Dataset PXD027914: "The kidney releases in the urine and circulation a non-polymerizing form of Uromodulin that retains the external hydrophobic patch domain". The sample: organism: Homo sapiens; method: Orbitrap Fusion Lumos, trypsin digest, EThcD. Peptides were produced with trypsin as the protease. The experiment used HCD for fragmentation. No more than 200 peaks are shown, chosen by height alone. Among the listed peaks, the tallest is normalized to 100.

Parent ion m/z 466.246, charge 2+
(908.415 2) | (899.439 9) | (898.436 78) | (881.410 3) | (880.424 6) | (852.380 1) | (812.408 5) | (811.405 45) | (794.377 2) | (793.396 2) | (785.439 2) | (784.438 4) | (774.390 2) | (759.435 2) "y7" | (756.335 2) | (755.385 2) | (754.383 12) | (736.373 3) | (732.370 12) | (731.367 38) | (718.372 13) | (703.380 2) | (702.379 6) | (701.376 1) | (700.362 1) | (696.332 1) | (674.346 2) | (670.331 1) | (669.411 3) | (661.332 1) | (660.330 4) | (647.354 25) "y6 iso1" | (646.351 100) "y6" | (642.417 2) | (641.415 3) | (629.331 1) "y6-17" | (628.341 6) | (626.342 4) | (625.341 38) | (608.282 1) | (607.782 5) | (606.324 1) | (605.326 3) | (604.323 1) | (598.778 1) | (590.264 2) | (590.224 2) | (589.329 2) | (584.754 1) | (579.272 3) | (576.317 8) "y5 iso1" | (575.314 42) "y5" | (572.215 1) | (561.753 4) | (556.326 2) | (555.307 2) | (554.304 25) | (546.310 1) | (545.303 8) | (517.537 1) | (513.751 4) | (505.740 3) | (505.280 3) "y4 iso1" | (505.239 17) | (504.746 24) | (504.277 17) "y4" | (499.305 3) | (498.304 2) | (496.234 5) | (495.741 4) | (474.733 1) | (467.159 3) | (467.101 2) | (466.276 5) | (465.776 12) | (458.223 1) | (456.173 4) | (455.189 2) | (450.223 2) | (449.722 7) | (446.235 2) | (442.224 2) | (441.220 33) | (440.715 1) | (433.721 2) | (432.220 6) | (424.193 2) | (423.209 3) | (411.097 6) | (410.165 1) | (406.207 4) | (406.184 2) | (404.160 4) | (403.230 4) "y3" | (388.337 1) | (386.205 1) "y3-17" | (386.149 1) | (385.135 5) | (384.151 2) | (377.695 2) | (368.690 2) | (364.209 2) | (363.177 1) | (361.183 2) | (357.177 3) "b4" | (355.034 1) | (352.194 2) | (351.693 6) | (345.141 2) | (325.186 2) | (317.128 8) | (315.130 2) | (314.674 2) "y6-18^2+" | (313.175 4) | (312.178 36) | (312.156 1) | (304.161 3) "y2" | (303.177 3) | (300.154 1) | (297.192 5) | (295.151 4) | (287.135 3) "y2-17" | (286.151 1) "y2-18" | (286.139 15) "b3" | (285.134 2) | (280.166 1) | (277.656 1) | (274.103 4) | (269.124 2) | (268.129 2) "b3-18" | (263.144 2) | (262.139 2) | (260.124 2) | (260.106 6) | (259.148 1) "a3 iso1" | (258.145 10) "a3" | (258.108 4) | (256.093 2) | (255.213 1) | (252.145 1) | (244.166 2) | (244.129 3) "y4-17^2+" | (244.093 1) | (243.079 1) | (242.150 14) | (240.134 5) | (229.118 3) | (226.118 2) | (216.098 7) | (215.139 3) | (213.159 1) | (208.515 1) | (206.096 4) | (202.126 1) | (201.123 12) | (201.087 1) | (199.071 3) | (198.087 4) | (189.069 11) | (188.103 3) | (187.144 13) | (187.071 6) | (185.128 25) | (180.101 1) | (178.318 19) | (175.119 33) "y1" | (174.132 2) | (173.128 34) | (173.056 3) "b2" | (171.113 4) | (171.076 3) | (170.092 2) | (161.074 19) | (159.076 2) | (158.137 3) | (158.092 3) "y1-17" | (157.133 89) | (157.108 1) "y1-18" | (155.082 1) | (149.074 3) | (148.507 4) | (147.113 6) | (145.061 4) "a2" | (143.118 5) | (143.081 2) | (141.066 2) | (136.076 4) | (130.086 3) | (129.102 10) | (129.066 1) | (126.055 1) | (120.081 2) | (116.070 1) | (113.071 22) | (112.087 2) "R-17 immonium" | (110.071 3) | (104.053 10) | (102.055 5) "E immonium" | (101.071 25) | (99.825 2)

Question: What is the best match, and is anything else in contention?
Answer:
* DGIAATVER, very high, 99%
Apparently also in the isolation window: ALGMQSGEAIEHR, charge 3, m/z 466.90; its peaks: b2 185.13, b3 242.15, y2 312.18, y3 441.22, y4 554.30, y5 625.34, y6 754.38, y7 811.41, y8 898.44